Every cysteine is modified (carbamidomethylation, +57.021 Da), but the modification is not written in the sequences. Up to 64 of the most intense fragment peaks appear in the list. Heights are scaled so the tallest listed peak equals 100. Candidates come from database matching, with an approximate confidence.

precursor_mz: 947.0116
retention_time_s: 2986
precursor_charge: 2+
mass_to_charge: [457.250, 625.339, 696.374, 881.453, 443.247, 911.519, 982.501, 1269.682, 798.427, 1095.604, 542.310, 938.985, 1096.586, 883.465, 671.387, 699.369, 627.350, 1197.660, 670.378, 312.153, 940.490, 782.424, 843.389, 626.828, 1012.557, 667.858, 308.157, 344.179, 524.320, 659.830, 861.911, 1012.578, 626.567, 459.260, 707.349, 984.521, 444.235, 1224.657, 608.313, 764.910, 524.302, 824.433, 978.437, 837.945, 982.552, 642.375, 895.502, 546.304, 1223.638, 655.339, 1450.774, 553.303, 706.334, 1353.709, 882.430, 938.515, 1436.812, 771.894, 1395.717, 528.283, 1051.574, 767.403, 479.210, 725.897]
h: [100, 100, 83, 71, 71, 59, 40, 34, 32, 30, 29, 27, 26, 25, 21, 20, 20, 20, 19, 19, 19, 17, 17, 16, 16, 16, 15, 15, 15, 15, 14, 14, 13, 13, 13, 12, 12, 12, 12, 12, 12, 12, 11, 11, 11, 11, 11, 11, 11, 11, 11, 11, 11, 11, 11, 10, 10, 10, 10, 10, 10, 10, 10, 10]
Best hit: VTELVQQLTGQAPAPGQR, 0.99
Calculated monoisotopic mass: 1892.0116 Da | Error: -1.5 ppm | Source protein: Ubiquitin-like modifier-activating enzyme 7 (UBA7, P41226) | Position in protein: 971-988 | Protein's organism: Homo sapiens | Residues the ladder does not order: V1-E3, P15-R18
Ions assigned:
b3-H2O	312.153
int TEL	344.179
b4	443.247
y4	457.250
b5-H2O	524.302
y5	528.283
b5	542.310
y6-NH3	608.313
y6	625.339
a6	642.375
b6	670.378
y7	696.374
y14^2	725.897
y15^2	782.424
b7	798.427
y8	824.433
y16-H2O^2	837.945
y9	881.453
b8	911.519
precursor-NH3^2	938.515
y10	982.501
b9	1012.557
b10-H2O	1051.574
y11	1095.604
b11	1197.660
y12	1223.638
y14	1450.774

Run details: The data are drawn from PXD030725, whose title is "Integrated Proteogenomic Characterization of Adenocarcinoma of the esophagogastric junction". The specimen is from Homo sapiens. Sample details: material: esophagogastric junction tissue. Digestion was done with trypsin. Acquisition instrument: autoflex.